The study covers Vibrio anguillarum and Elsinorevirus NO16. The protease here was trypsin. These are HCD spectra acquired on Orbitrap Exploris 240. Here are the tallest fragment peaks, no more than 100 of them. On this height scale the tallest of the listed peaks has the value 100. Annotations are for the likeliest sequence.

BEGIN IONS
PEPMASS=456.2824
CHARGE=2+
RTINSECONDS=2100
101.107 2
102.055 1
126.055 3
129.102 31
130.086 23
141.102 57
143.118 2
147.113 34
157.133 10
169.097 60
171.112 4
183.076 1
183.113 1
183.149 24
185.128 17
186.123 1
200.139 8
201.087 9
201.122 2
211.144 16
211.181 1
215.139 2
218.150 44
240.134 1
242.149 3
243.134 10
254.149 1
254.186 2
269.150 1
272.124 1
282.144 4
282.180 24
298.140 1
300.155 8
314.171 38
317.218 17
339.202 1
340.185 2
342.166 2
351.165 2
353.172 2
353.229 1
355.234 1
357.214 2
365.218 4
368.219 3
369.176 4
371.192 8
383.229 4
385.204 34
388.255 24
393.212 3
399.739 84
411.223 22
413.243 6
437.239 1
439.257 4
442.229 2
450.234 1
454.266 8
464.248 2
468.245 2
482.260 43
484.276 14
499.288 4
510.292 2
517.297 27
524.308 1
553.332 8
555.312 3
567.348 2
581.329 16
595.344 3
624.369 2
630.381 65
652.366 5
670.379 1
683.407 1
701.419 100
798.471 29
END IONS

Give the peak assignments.
imm(K) 101.107
imm(E) 102.055
y1-H2O 129.102
y1-NH3 130.086
PA-CO internal 141.102
AV-CO internal 143.118
y1 147.113
AL-CO internal 157.133
PA internal 169.097
AV internal 171.112
EA-H2O internal 183.076
a2 183.149
AL internal 185.128
y2-H2O 200.139
EA internal 201.087
y2-NH3 201.122
b2 211.144
LE-CO internal 215.139
y2 218.150
AVA internal 242.149
LE internal 243.134
a3 254.186
EAV-H2O internal 282.144
b3 282.180
EAV internal 300.155
ALE internal 314.171
y3 317.218
EAVA internal 371.192
ALEA internal 385.204
y4 388.255
y8++ 399.739
PALE internal 411.223
PALEA internal 482.260
y5-H2O 499.288
y5 517.297
b5 524.308
a6 567.348
PALEAV internal 581.329
b6 595.344
y6 630.381
y7-H2O 683.407
y7 701.419
y8 798.471

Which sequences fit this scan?
LPALEAVAK, probability 99%